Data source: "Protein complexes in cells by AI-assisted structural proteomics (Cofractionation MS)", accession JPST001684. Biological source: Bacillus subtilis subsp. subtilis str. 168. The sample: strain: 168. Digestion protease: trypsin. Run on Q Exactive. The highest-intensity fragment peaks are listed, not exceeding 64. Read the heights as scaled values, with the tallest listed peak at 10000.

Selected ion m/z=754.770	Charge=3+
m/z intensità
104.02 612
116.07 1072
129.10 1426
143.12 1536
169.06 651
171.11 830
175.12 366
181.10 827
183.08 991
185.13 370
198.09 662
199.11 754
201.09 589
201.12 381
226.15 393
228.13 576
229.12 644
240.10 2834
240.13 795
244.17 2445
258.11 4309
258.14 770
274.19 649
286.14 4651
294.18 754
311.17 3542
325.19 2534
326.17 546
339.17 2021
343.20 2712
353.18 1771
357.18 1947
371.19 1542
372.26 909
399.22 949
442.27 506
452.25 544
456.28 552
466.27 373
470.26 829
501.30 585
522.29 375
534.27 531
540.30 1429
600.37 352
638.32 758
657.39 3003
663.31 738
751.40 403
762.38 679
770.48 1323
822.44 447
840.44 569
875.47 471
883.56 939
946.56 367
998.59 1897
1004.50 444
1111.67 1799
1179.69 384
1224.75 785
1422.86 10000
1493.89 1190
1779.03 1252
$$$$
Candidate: E[+14.0157]GGILGDLAPTLLDLLGVEKPK
Reliability: 0.90
Bond coverage: 16 of 21
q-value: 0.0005
From protein: 2,3-bisphosphoglycerate-independent phosphoglycerate mutase (gpmI, P39773)
Organism: Bacillus subtilis
Identified fragments: 116.07 [a1]; 129.10 [y1-H2O]; 143.12 [GI-CO internal]; 171.11 [GI internal]; 181.10 [PT-H2O internal]; 183.08 [b2-H2O]; 185.13 [LA internal]; 199.11 [PT internal]; 201.09 [b2]; 201.12 [DL-CO internal]; 226.15 [y2-H2O]; 228.13 [GGI internal]; 229.12 [DL internal]; 240.10 [b3-H2O]; 240.13 [EK-H2O internal]; 244.17 [y2]; 258.11 [b3]; 258.14 [EK internal]; 286.14 [LGD internal]; 343.20 [a4]; 353.18 [b4-H2O]; 357.18 [GDLA internal]; 371.19 [b4]; 372.26 [y3]; 399.22 [ILGD internal]; 466.27 [b5-H2O]; 501.30 [y4]; 540.30 [PTLLD internal]; 600.37 [y5]; 638.32 [b7-H2O]; 657.39 [y6]; 751.40 [b8-H2O]; 770.48 [y7]; 822.44 [b9-H2O]; 840.44 [b9]; 883.56 [y8]; 946.56 [y18 2+]; 998.59 [y9]; 1111.67 [y10]; 1224.75 [y11]; 1422.86 [y13]; 1493.89 [y14]; 1779.03 [y17]